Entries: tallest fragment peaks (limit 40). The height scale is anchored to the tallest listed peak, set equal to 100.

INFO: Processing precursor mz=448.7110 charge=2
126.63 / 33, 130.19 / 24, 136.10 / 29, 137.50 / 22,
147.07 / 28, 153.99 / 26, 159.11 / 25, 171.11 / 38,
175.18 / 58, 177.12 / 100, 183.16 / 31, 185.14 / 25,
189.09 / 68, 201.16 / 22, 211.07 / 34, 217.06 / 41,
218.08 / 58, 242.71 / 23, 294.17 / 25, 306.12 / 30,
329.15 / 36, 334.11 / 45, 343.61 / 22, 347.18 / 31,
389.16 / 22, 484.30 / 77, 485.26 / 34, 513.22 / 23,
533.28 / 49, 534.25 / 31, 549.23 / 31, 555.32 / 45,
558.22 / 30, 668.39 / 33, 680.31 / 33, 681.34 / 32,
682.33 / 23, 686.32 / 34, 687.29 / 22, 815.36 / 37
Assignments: y1 147.07, y2 218.08, y3 347.18, y4 533.28, y5 680.31, b2 217.06, y2-NH3 201.16, a2 189.09, immonium W 159.11
Match: SEFWEAK [99%]
Intensity explained: 25% | Cleavages seen: 5 of 6 | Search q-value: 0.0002 | Protein: Isoleucine--tRNA ligase (ileS, Q10YK7) | Location: 885-891 | Taxon: Trichodesmium erythraeum | Precursor neutral mass: 895.407 Da | Order taken from the database: S1-E2

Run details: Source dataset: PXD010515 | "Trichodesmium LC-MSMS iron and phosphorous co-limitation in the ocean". This sample is of Trichodesmium erythraeum IMS101 origin. Proteins extracted, embedded in polyacrylamide tube gel, reduced, alkylated, trypsin digested, peptides extracted; label-free LC-MS/MS on Orbitrap Fusion. The peptides result from digestion with trypsin. Spectrometer: Orbitrap Fusion. Fragment m/z values are accurate only to about 0.5.